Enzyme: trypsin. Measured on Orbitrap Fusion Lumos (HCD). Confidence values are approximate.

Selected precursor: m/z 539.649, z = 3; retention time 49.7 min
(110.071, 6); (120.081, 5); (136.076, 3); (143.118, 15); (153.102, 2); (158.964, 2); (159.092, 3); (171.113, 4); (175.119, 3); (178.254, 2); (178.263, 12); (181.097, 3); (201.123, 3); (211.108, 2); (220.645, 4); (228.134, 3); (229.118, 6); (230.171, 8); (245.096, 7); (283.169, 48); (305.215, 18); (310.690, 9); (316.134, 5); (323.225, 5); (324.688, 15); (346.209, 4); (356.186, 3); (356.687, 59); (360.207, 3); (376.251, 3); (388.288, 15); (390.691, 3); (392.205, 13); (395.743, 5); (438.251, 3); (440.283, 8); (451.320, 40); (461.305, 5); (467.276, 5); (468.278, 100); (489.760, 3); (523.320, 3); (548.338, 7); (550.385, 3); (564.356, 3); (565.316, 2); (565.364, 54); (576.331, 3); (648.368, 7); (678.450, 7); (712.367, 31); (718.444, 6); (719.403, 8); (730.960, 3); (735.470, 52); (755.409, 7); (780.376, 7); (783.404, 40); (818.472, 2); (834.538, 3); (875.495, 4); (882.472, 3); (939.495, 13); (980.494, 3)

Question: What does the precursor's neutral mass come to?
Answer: 1615.925 Da, the result of (m/z minus 1.00728) times 3.

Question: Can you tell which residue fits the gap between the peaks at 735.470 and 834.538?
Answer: With a residue mass of 99.068, valine (V) matches the gap of 99.068.

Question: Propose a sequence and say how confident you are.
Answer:
1. (tmtpro)-YPM(ox)AVGLNK(tmtpro) (confidence 0.99)

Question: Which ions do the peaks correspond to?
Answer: {"imm. Y": 136.08, "internal-AV-CO": 143.12, "internal-AV": 171.11, "internal-LN": 228.13, "internal-PM(ox)": 245.10, "whole tag": 305.22, "internal-PM(ox)A": 316.13, "a1": 440.28, "y1": 451.32, "b1": 468.28, "y2-NH3": 548.34, "y2": 565.36, "b3-CH4SO": 648.37, "y3": 678.45, "b3": 712.37, "y4-NH3": 718.44, "b4-CH4SO": 719.40, "y4": 735.47, "a4": 755.41, "b4": 783.40, "b5-CH4SO": 818.47, "y5": 834.54, "b6-CH4SO": 875.50, "b5": 882.47, "b6": 939.50}